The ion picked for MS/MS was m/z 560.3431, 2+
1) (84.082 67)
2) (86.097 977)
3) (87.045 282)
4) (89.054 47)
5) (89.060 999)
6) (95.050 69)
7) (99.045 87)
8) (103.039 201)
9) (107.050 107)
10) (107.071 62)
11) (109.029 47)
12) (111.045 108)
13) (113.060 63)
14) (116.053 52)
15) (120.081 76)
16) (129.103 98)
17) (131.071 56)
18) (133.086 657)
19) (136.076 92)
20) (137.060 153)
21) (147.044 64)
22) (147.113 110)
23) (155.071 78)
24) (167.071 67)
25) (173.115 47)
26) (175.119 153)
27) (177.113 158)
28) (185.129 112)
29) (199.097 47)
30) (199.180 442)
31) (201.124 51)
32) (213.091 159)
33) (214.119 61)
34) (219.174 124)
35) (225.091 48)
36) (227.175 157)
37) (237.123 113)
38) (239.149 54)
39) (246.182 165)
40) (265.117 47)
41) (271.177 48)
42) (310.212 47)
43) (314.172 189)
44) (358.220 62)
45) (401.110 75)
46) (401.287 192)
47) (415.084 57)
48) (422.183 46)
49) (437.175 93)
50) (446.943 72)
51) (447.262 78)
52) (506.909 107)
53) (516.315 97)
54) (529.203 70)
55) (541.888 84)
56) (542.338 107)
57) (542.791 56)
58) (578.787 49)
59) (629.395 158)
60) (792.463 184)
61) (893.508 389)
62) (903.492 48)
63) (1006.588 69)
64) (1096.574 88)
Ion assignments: L/I immonium 86.097 | Y immonium 136.076 | y1 175.119 | a2 199.180 | b2 227.175 | y2-17 271.177 | b3-18 310.212 | y3 401.287 | y7^2+ 447.262 | y4 516.315 | y5 629.395 | y6 792.463 | y7 893.508 | y8 1006.588
Candidate sequences:
#1 LLTYLDLLR: very high
Modifications: none | Chemical formula: C53H90N12O14 | Matched intensity: 34% | Bonds covered: 7 of 8 | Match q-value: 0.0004 | Protein's organism: Plasmodium falciparum | Measured neutral mass: 1118.672 Da | Order not fixed by the main ion series: none

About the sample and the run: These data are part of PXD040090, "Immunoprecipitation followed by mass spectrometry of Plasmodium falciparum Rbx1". Biological source: Plasmodium falciparum 3D7. The sample: treatment: Myc-Trap immunoprecipitation; extract: anti-Myc immunoprecipitate eluate. Digest: trypsin. Acquired on Q Exactive HF with HCD.